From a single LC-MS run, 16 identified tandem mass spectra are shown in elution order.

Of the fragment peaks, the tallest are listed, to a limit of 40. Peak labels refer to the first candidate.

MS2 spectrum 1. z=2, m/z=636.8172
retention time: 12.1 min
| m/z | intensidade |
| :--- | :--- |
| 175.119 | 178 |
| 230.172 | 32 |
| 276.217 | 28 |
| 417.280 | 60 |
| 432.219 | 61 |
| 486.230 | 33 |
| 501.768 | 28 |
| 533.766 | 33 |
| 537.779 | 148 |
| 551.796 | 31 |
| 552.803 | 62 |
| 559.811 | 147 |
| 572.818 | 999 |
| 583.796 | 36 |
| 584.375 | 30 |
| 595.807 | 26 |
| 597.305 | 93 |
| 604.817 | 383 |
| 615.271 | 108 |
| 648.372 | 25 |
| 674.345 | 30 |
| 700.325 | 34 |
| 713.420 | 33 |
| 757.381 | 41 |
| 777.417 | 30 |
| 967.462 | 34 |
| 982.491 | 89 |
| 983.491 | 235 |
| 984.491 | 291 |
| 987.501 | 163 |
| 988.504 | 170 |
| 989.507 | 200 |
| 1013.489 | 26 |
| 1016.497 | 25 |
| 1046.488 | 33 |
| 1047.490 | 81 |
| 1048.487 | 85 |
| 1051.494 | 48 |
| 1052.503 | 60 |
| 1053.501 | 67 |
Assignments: 175.119 (y1 +R); 432.219 (y3 +QE); 674.345 (y5 +LE); 757.381 (y6-CH4SO); 648.372 (b3-CH4SO); 777.417 (b4-CH4SO); 604.817 (precursor-CH4SO++)
Putative peptide: [TMTpro]-M[Oxidation]M[Oxidation]LEQER
Match probability: 90%
Chemical formula: C45[13C]7H90N12[15N]2O18S2
Theoretical neutral mass: 1271.6174 Da

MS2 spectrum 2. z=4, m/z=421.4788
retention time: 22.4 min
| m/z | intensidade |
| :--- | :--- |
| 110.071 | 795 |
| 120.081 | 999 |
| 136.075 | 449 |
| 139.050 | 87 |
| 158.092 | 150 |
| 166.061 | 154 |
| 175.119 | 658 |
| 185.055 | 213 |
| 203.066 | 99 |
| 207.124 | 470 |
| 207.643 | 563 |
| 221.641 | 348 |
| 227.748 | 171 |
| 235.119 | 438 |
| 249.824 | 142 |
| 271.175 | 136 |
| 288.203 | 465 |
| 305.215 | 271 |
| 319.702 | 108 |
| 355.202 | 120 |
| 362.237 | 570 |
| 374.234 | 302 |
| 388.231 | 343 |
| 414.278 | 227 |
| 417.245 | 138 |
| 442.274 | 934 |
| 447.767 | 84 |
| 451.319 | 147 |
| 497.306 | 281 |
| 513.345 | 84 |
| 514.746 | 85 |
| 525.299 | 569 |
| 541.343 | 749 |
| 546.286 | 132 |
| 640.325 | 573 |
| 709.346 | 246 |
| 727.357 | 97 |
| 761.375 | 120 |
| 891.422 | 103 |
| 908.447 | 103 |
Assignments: 175.119 (y1 +R); 288.203 (y2 +L); 417.245 (y3 +E); 546.286 (y4 +E); 761.375 (y6 +TN); 908.447 (y7 +F); 442.274 (b1 +[TMTpro]-H); 221.641 (b1++); 541.343 (b2 +V); 271.175 (b2++); 319.702 (b3++ +P); 388.231 (b4++ +H); 158.092 (y1-NH3); 891.422 (y7-NH3); 514.746 (y8-NH3++); 414.278 (a1); 513.345 (a2); 207.124 (int PH-CO); 235.119 (int PH); 110.071 (Imm-H); 120.081 (Imm-F); 305.215 (intact tag)
Putative peptide: [TMTpro]-HVPHFTNEELR
Match probability: 99%
Chemical formula: C69[13C]7H116N20[15N]2O21
Theoretical neutral mass: 1681.8861 Da

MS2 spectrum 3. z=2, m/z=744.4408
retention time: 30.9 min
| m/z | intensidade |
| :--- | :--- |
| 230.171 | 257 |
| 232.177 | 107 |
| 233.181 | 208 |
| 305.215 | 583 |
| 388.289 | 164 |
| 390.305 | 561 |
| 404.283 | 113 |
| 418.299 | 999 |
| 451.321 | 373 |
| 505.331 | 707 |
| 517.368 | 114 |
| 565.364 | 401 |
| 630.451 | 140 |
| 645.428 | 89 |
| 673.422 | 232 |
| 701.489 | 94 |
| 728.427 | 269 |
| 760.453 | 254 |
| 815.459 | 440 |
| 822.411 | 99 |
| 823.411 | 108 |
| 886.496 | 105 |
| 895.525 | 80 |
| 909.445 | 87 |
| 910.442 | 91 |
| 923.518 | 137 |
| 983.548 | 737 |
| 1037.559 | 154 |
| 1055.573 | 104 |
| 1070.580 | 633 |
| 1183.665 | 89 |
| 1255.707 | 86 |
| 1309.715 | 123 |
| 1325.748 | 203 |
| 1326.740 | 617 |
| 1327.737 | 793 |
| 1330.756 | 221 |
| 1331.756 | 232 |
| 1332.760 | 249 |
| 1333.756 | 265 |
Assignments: 451.321 (y1 +K[TMTpro]); 565.364 (y2 +N); 728.427 (y3 +Y); 815.459 (y4 +S); 886.496 (y5 +A); 983.548 (y6 +P); 1070.580 (y7 +S); 418.299 (b1 +[TMTpro]-I); 505.331 (b2 +S); 673.422 (b4 +PA); 760.453 (b5 +S); 923.518 (b6 +Y); 1037.559 (b7 +N); 390.305 (a1); 645.428 (a4); 895.525 (a6); 305.215 (intact tag)
Putative peptide: [TMTpro]-ISPASYNK[TMTpro]
Match probability: 99%
Chemical formula: C55[13C]14H112N12[15N]4O19
Theoretical neutral mass: 1486.8641 Da

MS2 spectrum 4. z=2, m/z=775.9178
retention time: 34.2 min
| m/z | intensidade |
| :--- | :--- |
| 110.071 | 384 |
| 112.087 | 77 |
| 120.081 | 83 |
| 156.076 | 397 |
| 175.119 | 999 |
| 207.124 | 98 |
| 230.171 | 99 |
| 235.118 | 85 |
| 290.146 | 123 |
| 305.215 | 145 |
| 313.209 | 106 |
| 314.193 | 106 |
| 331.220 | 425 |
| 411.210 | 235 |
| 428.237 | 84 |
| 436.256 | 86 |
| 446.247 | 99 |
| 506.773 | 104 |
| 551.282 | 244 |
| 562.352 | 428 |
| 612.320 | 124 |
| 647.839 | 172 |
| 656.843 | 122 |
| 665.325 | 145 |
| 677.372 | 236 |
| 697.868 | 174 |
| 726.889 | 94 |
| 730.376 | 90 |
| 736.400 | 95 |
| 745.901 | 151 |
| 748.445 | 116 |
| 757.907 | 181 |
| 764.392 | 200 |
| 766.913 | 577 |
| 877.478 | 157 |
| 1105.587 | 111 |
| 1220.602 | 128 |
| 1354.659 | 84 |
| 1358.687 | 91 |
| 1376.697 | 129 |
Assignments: 175.119 (y1 +R); 331.220 (y2 +R); 446.247 (y3 +D); 436.256 (b1 +[TMTpro]-M); 551.282 (b2 +D); 665.325 (b3 +N); 764.392 (b4 +V); 877.478 (b5 +L); 1105.587 (b7 +ID); 313.209 (y2-H2O); 314.193 (y2-NH3); 428.237 (y3-H2O); 736.400 (a4); 766.913 (precursor-H2O++); 112.087 (Imm-R-NH3); 305.215 (intact tag)
Putative peptide: [TMTpro]-MDNVLIDDRR
Match probability: 99%
Chemical formula: C58[13C]7H112N18[15N]2O21S
Theoretical neutral mass: 1549.8207 Da

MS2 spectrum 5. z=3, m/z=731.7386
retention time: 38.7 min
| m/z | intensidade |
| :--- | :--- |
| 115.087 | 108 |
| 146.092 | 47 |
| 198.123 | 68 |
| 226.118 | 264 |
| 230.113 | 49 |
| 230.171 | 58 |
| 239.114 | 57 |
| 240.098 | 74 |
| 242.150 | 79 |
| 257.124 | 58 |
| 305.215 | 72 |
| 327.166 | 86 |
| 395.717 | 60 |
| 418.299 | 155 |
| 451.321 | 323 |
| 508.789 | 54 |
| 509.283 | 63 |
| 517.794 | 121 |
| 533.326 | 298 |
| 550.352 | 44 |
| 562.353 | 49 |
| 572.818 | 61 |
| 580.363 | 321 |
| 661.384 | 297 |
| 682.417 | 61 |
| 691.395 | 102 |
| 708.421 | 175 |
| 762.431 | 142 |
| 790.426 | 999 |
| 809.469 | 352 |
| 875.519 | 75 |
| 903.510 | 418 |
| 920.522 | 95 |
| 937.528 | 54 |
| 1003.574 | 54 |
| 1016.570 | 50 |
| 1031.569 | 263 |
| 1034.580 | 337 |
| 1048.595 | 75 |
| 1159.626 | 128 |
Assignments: 451.321 (y1 +K[TMTpro]); 580.363 (y2 +E); 708.421 (y3 +Q); 809.469 (y4 +T); 937.528 (y5 +Q); 1034.580 (y6 +P); 517.794 (y6++); 418.299 (b1 +[TMTpro]-L); 533.326 (b2 +D); 661.384 (b3 +Q); 790.426 (b4 +E); 903.510 (b5 +L); 1031.569 (b6 +Q); 1159.626 (b7 +Q); 562.353 (y2-H2O); 691.395 (y3-NH3); 1016.570 (y6-H2O); 508.789 (y6-H2O++); 509.283 (y6-NH3++); 572.818 (y7-H2O++); 762.431 (a4); 875.519 (a5); 1003.574 (a6); 198.123 (int QP-CO); 226.118 (int QP); 230.113 (int QT); 242.150 (int LQ); 257.124 (int QQ); 327.166 (int PQT); 305.215 (intact tag)
Putative peptide: [TMTpro]-LDQELQQPQTQEK[TMTpro]
Match probability: 99%
Chemical formula: C82[13C]14H159N21[15N]4O32
Theoretical neutral mass: 2192.1934 Da

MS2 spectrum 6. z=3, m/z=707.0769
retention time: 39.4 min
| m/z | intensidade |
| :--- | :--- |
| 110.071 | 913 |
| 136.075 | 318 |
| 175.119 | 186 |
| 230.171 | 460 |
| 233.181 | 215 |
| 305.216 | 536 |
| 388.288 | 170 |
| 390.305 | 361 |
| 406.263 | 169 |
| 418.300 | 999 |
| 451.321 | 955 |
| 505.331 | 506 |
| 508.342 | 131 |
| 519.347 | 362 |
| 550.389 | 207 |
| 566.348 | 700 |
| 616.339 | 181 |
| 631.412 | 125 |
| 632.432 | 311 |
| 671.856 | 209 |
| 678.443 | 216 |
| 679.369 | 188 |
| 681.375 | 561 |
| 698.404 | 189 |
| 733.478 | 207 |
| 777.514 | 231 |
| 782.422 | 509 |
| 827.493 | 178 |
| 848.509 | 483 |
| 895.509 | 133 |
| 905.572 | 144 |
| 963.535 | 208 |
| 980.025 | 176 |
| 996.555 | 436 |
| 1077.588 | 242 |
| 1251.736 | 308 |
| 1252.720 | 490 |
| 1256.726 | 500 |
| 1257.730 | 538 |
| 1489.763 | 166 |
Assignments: 451.321 (y1 +K[TMTpro]); 550.389 (y2 +V); 678.443 (y3 +Q); 777.514 (y4 +V); 905.572 (y5 +Q); 418.300 (b1 +[TMTpro]-L); 505.331 (b2 +S); 827.493 (b5 +PPQ); 1077.588 (b7 +YS); 671.856 (b9++ +HQ); 390.305 (a1); 110.071 (Imm-H); 136.075 (Imm-Y); 305.216 (intact tag)
Putative peptide: [TMTpro]-LSPPQYSHQVQVK[TMTpro]
Match probability: 99%
Chemical formula: C84[13C]14H157N21[15N]4O26
Theoretical neutral mass: 2118.2083 Da

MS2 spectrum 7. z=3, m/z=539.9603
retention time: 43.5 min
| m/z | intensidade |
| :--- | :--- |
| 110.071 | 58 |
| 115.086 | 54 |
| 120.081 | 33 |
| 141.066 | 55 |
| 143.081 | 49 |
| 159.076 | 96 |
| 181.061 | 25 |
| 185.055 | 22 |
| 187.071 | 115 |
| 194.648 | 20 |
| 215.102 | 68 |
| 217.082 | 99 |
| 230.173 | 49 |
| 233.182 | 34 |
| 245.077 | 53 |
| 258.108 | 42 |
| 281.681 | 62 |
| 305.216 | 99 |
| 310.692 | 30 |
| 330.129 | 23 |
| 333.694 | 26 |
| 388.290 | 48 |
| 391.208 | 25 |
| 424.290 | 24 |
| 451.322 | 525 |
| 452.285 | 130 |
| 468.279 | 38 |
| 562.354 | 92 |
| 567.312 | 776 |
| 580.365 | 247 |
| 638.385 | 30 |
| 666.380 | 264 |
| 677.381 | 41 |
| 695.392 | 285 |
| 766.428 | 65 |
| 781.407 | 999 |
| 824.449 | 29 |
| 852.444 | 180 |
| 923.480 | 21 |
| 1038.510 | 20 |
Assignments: 451.322 (y1 +K[TMTpro]); 580.365 (y2 +E); 695.392 (y3 +D); 766.428 (y4 +A); 452.285 (b1 +[TMTpro]-F); 567.312 (b2 +D); 666.380 (b3 +V); 781.407 (b4 +D); 852.444 (b5 +A); 923.480 (b6 +A); 1038.510 (b7 +D); 562.354 (y2-H2O); 281.681 (y2-H2O++); 677.381 (y3-H2O); 424.290 (a1); 638.385 (a3); 824.449 (a5); 115.086 (int AA-CO); 143.081 (int AA); 159.076 (int DA-CO); 187.071 (int DA); 215.102 (int DV); 217.082 (int DE-CO); 245.077 (int DE); 258.108 (int DAA); 330.129 (int DVD); 120.081 (Imm-F); 305.216 (intact tag)
Putative peptide: [TMTpro]-FDVDAADEK[TMTpro]
Match probability: 99%
Chemical formula: C59[13C]14H114N12[15N]4O24
Theoretical neutral mass: 1616.8543 Da

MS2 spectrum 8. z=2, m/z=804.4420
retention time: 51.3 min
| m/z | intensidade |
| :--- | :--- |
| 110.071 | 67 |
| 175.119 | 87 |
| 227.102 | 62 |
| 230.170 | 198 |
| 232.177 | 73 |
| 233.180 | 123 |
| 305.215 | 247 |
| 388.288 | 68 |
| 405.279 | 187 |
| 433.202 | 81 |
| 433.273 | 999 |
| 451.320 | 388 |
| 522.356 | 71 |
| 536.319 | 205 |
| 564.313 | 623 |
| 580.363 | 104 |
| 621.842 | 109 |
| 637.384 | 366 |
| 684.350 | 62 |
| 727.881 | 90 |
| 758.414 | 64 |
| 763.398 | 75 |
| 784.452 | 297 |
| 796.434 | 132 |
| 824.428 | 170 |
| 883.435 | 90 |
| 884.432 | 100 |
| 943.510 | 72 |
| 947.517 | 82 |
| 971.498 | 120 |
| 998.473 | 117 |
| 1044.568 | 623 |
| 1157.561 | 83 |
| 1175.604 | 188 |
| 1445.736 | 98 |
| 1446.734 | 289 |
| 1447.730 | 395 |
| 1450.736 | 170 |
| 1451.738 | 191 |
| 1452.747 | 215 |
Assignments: 451.320 (y1 +K[TMTpro]); 580.363 (y2 +E); 637.384 (y3 +G); 784.452 (y4 +F); 947.517 (y5 +Y); 1044.568 (y6 +P); 1175.604 (y7 +M); 433.273 (b1 +[TMTpro]-Q); 564.313 (b2 +M); 824.428 (b4 +PY); 971.498 (b5 +F); 1157.561 (b7 +GE); 405.279 (a1); 536.319 (a2); 796.434 (a4); 305.215 (intact tag)
Putative peptide: [TMTpro]-QMPYFGEK[TMTpro]
Match probability: 99%
Chemical formula: C62[13C]14H116N12[15N]4O19S
Theoretical neutral mass: 1606.8674 Da

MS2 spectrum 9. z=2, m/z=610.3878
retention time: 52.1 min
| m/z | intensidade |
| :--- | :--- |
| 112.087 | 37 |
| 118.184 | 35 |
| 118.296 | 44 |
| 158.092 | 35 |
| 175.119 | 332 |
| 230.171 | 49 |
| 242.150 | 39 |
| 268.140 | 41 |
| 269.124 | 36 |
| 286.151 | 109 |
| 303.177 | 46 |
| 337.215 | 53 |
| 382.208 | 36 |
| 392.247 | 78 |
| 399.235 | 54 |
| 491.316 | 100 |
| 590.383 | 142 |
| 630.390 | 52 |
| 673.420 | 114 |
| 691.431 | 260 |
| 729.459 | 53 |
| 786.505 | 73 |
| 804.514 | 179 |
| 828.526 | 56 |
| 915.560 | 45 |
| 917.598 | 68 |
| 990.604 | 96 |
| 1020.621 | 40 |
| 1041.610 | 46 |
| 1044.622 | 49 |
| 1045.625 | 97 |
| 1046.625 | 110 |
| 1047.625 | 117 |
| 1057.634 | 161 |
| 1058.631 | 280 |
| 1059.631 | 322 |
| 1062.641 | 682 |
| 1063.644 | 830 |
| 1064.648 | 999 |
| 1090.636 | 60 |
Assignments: 175.119 (y1 +R); 303.177 (y2 +Q); 630.390 (y5 +TLL); 729.459 (y6 +V); 828.526 (y7 +V); 392.247 (b1 +[TMTpro]-S); 491.316 (b2 +V); 590.383 (b3 +V); 691.431 (b4 +T); 804.514 (b5 +L); 917.598 (b6 +L); 158.092 (y1-NH3); 286.151 (y2-NH3); 399.235 (y3-NH3); 673.420 (b4-H2O); 786.505 (b5-H2O); 112.087 (Imm-R-NH3)
Putative peptide: [TMTpro]-SVVTLLQR
Match probability: 99%
Chemical formula: C48[13C]7H99N13[15N]2O15
Theoretical neutral mass: 1218.7621 Da

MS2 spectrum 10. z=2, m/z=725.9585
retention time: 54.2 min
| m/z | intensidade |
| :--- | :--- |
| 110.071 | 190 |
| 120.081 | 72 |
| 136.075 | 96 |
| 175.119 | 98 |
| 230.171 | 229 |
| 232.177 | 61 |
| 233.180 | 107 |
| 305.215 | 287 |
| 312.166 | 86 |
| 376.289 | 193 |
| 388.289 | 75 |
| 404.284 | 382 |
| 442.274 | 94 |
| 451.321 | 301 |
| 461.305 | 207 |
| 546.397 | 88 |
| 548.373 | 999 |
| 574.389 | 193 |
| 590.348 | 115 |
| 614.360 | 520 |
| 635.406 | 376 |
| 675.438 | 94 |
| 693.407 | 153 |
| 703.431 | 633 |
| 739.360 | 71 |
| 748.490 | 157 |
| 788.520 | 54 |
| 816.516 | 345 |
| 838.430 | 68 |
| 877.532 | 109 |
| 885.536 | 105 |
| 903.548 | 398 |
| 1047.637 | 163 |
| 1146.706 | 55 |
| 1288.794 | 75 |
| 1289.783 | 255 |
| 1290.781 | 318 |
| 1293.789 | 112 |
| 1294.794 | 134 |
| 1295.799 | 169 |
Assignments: 451.321 (y1 +K[TMTpro]); 548.373 (y2 +P); 635.406 (y3 +S); 748.490 (y4 +L); 877.532 (y5 +E); 1047.637 (y7 +GL); 404.284 (b1 +[TMTpro]-V); 461.305 (b2 +G); 574.389 (b3 +L); 703.431 (b4 +E); 816.516 (b5 +L); 903.548 (b6 +S); 885.536 (b6-H2O); 376.289 (a1); 546.397 (a3); 675.438 (a4); 788.520 (a5); 305.215 (intact tag)
Putative peptide: [TMTpro]-VGLELSPK[TMTpro]
Match probability: 99%
Chemical formula: C54[13C]14H117N11[15N]4O18
Theoretical neutral mass: 1449.9052 Da

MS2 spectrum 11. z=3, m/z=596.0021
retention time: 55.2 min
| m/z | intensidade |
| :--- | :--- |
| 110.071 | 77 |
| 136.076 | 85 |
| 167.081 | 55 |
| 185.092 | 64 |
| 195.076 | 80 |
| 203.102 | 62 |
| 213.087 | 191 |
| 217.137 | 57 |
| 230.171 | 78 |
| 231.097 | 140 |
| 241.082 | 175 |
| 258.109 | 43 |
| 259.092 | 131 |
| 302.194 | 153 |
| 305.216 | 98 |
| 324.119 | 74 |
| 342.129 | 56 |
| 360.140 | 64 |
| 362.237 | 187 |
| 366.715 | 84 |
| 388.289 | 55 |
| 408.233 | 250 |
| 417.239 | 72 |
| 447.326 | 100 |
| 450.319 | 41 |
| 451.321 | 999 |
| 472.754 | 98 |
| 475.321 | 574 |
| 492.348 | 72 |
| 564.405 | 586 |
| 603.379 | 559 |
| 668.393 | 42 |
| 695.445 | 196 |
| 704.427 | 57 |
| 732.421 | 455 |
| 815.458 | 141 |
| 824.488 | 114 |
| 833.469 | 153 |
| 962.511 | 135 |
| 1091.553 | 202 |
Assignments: 451.321 (y1 +K[TMTpro]); 564.405 (y2 +L); 695.445 (y3 +M); 824.488 (y4 +E); 362.237 (b1 +[TMTpro]-G); 475.321 (b2 +I); 603.379 (b3 +Q); 732.421 (b4 +E); 833.469 (b5 +T); 962.511 (b6 +E); 1091.553 (b7 +E); 815.458 (b5-H2O); 447.326 (a2); 704.427 (a4); 203.102 (int ET-CO); 213.087 (int ET-H2O); 231.097 (int ET); 241.082 (int EE-H2O); 258.109 (int QE); 259.092 (int EE); 342.129 (int ETE-H2O); 360.140 (int ETE); 305.216 (intact tag)
Putative peptide: [TMTpro]-GIQETEEMLK[TMTpro]
Match probability: 99%
Chemical formula: C65[13C]14H134N14[15N]4O25S
Theoretical neutral mass: 1784.9839 Da

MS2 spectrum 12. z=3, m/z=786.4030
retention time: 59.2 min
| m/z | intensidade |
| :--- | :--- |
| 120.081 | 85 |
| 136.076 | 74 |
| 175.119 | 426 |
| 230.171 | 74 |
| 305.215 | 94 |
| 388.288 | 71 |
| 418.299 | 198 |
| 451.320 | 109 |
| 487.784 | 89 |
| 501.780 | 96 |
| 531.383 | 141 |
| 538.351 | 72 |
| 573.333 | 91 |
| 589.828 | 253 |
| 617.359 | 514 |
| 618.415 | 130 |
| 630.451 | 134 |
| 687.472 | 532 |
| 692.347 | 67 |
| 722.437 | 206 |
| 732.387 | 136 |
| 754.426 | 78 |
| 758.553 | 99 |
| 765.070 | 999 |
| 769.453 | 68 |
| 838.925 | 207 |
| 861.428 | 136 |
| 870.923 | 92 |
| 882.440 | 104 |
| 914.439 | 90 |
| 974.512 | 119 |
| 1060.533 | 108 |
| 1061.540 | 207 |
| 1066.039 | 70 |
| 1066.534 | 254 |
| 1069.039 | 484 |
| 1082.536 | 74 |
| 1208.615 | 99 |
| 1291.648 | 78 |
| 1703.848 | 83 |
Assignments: 175.119 (y1 +R); 617.359 (y5); 732.387 (y6 +D); 861.428 (y7 +E); 974.512 (y8 +L); 1061.540 (y9 +S); 1208.615 (y10 +F); 501.780 (b6++); 692.347 (b9++ +M[Oxidation]FS); 870.923 (b12++ +LED); 914.439 (b13++ +S); 1291.648 (y11-CH4SO); 1703.848 (y15-CH4SO); 573.333 (b2-NH3); 769.453 (b4-NH3); 765.070 (precursor-CH4SO+++); 120.081 (Imm-F); 305.215 (intact tag)
Putative peptide: [TMTpro]-ERPVSEM[Oxidation]FSLEDSIIER
Match probability: 99%
Chemical formula: C95[13C]7H166N24[15N]2O35S
Theoretical neutral mass: 2356.1905 Da

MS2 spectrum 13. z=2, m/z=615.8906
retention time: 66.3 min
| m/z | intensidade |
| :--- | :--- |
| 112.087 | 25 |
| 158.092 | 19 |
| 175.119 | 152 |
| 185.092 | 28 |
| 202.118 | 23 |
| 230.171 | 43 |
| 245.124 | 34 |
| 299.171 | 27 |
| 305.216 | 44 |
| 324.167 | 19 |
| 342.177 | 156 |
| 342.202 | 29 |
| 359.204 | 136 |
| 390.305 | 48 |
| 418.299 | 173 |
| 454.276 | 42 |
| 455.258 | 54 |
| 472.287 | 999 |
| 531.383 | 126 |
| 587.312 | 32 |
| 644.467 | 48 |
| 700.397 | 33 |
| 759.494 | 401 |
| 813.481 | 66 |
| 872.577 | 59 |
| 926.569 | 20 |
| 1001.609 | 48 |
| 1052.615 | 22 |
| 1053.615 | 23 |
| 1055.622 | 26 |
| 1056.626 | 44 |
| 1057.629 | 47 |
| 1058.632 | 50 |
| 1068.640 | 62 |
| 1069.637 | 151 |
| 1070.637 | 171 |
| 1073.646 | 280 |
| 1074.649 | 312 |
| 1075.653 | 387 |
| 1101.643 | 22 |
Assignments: 175.119 (y1 +R); 359.204 (y3 +PS); 472.287 (y4 +L); 587.312 (y5 +D); 700.397 (y6 +I); 813.481 (y7 +I); 418.299 (b1 +[TMTpro]-L); 531.383 (b2 +I); 644.467 (b3 +I); 759.494 (b4 +D); 872.577 (b5 +L); 158.092 (y1-NH3); 245.124 (y2-NH3); 342.177 (y3-NH3); 454.276 (y4-H2O); 455.258 (y4-NH3); 390.305 (a1); 185.092 (int PS); 342.202 (int IID); 112.087 (Imm-R-NH3); 305.216 (intact tag)
Putative peptide: [TMTpro]-LIIDLPSR
Match probability: 99%
Chemical formula: C50[13C]7H100N12[15N]2O15
Theoretical neutral mass: 1229.7668 Da

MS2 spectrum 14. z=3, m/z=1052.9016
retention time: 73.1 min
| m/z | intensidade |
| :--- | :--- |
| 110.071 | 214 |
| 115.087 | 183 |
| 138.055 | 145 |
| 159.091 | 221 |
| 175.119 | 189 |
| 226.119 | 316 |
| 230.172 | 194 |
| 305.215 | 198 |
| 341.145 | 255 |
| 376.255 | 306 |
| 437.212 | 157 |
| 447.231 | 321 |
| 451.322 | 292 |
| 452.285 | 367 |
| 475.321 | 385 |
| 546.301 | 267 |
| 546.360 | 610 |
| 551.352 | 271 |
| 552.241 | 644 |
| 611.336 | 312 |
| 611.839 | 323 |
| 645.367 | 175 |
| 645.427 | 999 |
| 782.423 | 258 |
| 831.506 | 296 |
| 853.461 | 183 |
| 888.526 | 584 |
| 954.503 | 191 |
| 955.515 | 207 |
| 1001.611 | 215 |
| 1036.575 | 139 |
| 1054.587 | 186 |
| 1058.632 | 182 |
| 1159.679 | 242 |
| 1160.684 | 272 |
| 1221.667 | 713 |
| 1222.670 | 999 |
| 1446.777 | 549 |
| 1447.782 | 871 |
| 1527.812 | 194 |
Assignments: 175.119 (y1 +R); 447.231 (y5); 546.301 (y6 +V); 645.367 (y7 +V); 782.423 (y8 +H); 853.461 (y9 +A); 954.503 (y10 +T); 1221.667 (y13 +PGL); 611.336 (y13++); 1446.777 (y15 +PQ); 376.255 (b1 +[TMTpro]-A); 475.321 (b2 +V); 546.360 (b3 +A); 645.427 (b4 +V); 831.506 (b5 +W); 888.526 (b6 +G); 1001.611 (b7 +I); 1058.632 (b8 +G); 1159.679 (b9 +T); 226.119 (int PQ); 341.145 (int PQD); 437.212 (int PGGPQ); 552.241 (int PGGPQD); 110.071 (Imm-H); 159.091 (Imm-W); 305.215 (intact tag); 611.839 (y13++ isotope); 955.515 (y10 isotope); 1160.684 (b9 isotope); 1222.670 (y13 isotope); 1447.782 (y15 isotope)
Putative peptide: [TMTpro]-AVAVWGIGTPGGPQDPQPGLTAHVVSAGGR
Match probability: 99%
Chemical formula: C134[13C]7H223N39[15N]2O41
Theoretical neutral mass: 3155.6801 Da

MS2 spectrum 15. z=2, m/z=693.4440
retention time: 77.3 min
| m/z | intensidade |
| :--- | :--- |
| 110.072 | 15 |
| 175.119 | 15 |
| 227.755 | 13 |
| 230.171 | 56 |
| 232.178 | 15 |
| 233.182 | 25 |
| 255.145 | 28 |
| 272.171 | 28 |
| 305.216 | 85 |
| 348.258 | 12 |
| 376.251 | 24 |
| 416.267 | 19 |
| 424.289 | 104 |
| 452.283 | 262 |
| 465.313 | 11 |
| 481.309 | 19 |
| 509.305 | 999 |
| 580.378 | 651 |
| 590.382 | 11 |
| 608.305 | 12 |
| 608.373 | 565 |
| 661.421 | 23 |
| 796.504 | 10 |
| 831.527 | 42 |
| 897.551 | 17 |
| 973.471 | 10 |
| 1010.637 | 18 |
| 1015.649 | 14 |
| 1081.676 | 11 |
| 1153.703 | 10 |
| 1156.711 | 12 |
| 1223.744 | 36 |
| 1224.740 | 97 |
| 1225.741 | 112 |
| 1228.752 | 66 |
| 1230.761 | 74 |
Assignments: 175.119 (y1 +R); 272.171 (y2 +P); 796.504 (y8); 897.551 (y9 +T); 1010.637 (y10 +L); 376.251 (b1 +[TMTpro]-A); 590.382 (b3 +LT); 661.421 (b4 +A); 831.527 (b6 +LG); 1015.649 (b8 +LA); 255.145 (y2-NH3); 348.258 (a1); 305.216 (intact tag)
Putative peptide: [TMTpro]-ALTALGLAVPR
Match probability: 90%
Chemical formula: C57[13C]7H113N15[15N]2O16
Theoretical neutral mass: 1384.8727 Da

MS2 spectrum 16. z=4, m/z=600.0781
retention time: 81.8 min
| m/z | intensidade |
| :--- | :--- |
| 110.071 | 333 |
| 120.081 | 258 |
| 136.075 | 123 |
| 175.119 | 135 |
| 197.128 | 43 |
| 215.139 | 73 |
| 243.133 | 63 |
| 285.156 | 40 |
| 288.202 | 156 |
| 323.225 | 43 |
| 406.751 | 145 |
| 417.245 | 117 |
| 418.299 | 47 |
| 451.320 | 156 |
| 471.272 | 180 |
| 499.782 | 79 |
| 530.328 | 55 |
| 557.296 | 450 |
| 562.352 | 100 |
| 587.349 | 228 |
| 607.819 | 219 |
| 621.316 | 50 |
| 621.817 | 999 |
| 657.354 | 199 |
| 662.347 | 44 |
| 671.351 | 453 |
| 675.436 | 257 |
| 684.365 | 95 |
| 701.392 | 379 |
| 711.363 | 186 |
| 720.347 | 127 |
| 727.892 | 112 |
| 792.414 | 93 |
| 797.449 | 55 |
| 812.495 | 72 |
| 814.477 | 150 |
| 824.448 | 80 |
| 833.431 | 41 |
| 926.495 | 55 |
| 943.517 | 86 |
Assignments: 175.119 (y1 +R); 288.202 (y2 +I); 417.245 (y3 +E); 530.328 (y4 +I); 587.349 (y5 +G); 701.392 (y6 +N); 814.477 (y7 +I); 943.517 (y8 +E); 562.352 (b3 +[TMTpro]-SGL); 675.436 (b4 +L); 812.495 (b5 +H); 406.751 (b5++); 471.272 (b6++ +E); 499.782 (b7++ +G); 557.296 (b8++ +D); 621.817 (b9++ +E); 671.351 (b10++ +V); 727.892 (b11++ +L); 792.414 (b12++ +E); 684.365 (y6-NH3); 797.449 (y7-NH3); 926.495 (y8-NH3); 662.347 (b10-H2O++); 215.139 (int LE-CO); 243.133 (int LE); 285.156 (int ING); 110.071 (Imm-H)
Putative peptide: [TMTpro]-SGLLHEGDEVLEINGIEIR
Match probability: 99%
Chemical formula: C98[13C]7H174N26[15N]2O35
Theoretical neutral mass: 2396.2872 Da

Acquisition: Sample species: Homo sapiens. Sample details: material: cells. The proteins had been digested by trypsin. How were the ions fragmented? By HCD.